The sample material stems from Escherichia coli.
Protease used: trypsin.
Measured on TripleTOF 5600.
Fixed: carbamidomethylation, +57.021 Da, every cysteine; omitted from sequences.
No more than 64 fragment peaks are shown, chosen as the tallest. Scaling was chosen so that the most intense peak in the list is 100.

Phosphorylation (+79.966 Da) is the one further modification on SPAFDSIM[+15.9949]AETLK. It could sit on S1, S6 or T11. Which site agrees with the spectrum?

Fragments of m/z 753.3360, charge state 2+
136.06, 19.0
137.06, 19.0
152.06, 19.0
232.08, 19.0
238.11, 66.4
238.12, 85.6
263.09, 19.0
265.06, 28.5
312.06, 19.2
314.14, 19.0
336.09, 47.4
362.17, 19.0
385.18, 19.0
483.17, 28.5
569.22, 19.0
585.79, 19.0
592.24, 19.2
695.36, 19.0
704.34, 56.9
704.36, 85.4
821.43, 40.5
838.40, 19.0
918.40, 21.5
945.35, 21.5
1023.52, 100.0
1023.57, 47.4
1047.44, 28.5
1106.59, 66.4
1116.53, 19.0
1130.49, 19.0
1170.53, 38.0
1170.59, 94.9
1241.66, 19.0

Position of the modification: S1. Written out: S[+79.9663]PAFDSIM[+15.9949]AETLK. There is a fit between b3+ at 336.09, y9+ at 1023.52 and y10+ at 1170.59 and S1, and none between b3+ at 336.09, y9+ at 1023.52 and y10+ at 1170.59 and S6. S1 accounts for b3+ at 336.09, y9+ at 1023.52 and y10+ at 1170.59, which T11 cannot do.

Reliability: 99%
Fragment matches: b3-H3PO4+ 238.12, b2+ 265.06, b3+ 336.09, b4-H3PO4+ 385.18, b4+ 483.17, y10++ 585.79, precursor-H3PO4++ 704.34, y7+ 821.43, b9-H3PO4+ 918.40, b8+ 945.35, y9+ 1023.52, b10-H3PO4+ 1047.44, y10-CH4SO+ 1106.59, y10+ 1170.59